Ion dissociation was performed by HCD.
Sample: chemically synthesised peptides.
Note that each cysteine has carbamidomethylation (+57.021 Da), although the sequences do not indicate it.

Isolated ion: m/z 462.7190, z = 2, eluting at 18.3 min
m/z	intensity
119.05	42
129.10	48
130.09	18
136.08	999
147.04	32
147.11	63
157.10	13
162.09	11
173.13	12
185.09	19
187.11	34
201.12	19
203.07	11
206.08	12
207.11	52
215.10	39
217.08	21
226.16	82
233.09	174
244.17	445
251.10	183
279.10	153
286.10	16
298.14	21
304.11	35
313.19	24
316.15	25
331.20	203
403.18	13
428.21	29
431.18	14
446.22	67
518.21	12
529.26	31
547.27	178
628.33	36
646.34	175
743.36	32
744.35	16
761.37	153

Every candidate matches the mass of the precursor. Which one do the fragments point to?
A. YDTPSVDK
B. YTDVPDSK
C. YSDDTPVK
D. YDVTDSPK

Answer: D
Looking at matched b and y ions, we get 4 for A, 3 for B, 3 for C and 8 for D.

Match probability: 0.99
Peak assignments:
147.11 → y1 +K
244.17 → y2 +P
331.20 → y3 +S
446.22 → y4 +D
547.27 → y5 +T
646.34 → y6 +V
761.37 → y7 +D
279.10 → b2 +YD
129.10 → y1-18
130.09 → y1-17
226.16 → y2-18
313.19 → y3-18
428.21 → y4-18
215.10 → y4-17^2
529.26 → y5-18
628.33 → y6-18
743.36 → y7-18
251.10 → a2
157.10 → SP-28 internal
173.13 → VT-28 internal
185.09 → SP internal
201.12 → VT internal
203.07 → DS internal
217.08 → TD internal
286.10 → TDS-18 internal
298.14 → DVT-18 internal
304.11 → TDS internal
316.15 → DVT internal
403.18 → VTDS internal
431.18 → DVTD internal
136.08 → imm(Y)